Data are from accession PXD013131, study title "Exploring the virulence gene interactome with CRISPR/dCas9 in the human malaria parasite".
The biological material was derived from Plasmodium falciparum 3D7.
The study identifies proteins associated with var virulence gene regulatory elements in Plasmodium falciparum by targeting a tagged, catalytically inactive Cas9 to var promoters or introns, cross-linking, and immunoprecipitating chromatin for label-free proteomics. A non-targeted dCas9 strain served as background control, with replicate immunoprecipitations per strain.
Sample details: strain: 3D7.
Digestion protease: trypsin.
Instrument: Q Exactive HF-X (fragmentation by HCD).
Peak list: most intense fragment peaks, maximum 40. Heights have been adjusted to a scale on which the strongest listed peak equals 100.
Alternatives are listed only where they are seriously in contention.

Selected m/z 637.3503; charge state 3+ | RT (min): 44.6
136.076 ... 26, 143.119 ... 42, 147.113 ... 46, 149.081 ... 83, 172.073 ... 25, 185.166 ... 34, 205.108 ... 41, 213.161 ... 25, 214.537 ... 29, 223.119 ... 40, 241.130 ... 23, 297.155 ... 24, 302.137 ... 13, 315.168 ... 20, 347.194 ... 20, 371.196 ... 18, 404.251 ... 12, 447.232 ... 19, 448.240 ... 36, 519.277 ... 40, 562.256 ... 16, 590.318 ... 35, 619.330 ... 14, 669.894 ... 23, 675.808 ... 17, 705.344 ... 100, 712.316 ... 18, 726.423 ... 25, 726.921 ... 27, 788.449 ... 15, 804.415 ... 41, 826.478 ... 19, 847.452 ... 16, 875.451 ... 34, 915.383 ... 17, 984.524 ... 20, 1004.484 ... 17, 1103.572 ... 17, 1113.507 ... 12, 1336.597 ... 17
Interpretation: NGSSLLLQIHTQVDKEK
P(correct): 99%
Formula: C82H140N24O28; Monoisotopic mass: 1909.0269 Da; Precursor mass error: +1.1 ppm; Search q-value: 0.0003; Source protein: Eukaryotic translation initiation factor 2A (PF3D7_1438000, Q8IL87); Protein positions: 381-397; Order not fixed by the main ion series: N1-G2, S4-L5, L6-I9, T11-V13, K15-E16
Interpreted peaks: 147.113 is y1, 519.277 is y4, 726.921 is y12²⁺ 13C, 172.073 is b2, 726.423 is y12²⁺, 984.524 is y8, 826.478 is y14²⁺, 847.452 is y7, 404.251 is y3